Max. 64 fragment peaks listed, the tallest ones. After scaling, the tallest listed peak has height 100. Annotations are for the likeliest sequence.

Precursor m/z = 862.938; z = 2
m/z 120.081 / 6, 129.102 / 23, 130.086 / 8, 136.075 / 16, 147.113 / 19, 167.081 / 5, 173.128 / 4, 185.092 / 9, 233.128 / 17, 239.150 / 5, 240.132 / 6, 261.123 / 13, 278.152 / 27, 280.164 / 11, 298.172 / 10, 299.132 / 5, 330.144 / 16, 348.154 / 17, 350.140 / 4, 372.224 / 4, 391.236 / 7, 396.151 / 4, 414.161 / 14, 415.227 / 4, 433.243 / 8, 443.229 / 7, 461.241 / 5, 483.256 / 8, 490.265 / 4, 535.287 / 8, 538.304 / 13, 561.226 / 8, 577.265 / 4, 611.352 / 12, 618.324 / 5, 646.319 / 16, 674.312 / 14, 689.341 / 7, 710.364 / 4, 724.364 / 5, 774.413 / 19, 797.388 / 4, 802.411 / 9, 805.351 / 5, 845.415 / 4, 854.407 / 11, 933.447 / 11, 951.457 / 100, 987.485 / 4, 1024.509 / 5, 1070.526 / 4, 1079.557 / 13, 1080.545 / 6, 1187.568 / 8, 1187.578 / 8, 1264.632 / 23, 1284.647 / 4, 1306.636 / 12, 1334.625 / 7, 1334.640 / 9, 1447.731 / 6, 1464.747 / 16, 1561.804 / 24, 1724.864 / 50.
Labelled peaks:
147.11: y1
278.15: y2
391.24: y3
538.30: y4
797.39: y7
854.41: y8
951.46: y9
1079.56: y10
1264.63: y12
1464.75: y14
1561.80: y15
261.12: b2
348.15: b3
461.24: b4
646.32: b6
774.41: b7
1187.57: b12
1334.64: b13
1447.73: b14
724.36: b14++
129.10: y1-H2O
130.09: y1-NH3
933.45: y9-H2O
330.14: b3-H2O
443.23: b4-H2O
233.13: a2
433.24: a4
618.32: a6
1306.64: a13
1724.86: parent
167.08: internal PS-H2O
185.09: internal PS
299.13: internal PGGS
414.16: internal PGGSD
483.26: internal PSLGQ
561.23: internal PGGSDF
611.35: internal PSLGQK
120.08: imm(F)
136.08: imm(Y)
Rank 1: YPSLGQKPGGSDFLMK
Estimated confidence: 0.99
Modified residues: none
Theoretical neutral mass: 1723.8603 Da
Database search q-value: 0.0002
Neutral mass: 1723.861 Da

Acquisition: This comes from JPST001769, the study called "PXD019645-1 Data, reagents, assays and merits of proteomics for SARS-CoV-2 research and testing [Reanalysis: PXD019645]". Digestion was done with trypsin. The peptides were measured on Orbitrap Fusion Lumos.